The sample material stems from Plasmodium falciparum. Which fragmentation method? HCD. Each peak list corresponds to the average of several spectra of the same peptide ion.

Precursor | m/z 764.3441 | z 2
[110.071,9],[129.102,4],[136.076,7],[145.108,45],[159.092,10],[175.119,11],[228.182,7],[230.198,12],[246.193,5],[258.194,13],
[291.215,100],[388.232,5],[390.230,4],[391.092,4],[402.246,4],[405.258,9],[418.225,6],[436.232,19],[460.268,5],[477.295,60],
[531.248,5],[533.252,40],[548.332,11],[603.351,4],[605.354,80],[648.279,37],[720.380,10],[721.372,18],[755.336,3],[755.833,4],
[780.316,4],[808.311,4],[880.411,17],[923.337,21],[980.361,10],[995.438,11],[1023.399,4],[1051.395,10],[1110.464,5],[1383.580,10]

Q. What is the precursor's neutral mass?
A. With 1.00728 as the proton mass, (m/z − 1.00728) × 2 = 1526.674 Da.

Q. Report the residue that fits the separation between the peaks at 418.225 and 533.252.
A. The step is 115.027; aspartate (D) has residue mass 115.027 and matches it.

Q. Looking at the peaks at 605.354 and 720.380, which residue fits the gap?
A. Delta = 115.026; match: aspartate (D) (residue mass 115.027).

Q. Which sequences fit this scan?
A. (itraq4)-LC(cam)DDC(cam)DGAWK(itraq4) (firm)

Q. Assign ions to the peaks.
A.
291.22 → y1
605.35 → y4
477.30 → y2
145.11 → whole tag
533.25 → b3
648.28 → b4
923.34 → b6
880.41 → y6
258.19 → b1
230.20 → a1
548.33 → y3
995.44 → y7
1051.40 → b8
159.09 → Imm-W
980.36 → b7
720.38 → y5
418.23 → b2
460.27 → y2-NH3
1110.46 → y8
780.32 → a5
808.31 → b5
390.23 → a2
1023.40 → a8
755.83 → precursor-NH3^2
391.09 → internal C(cam)DD
755.34 → precursor-H2O^2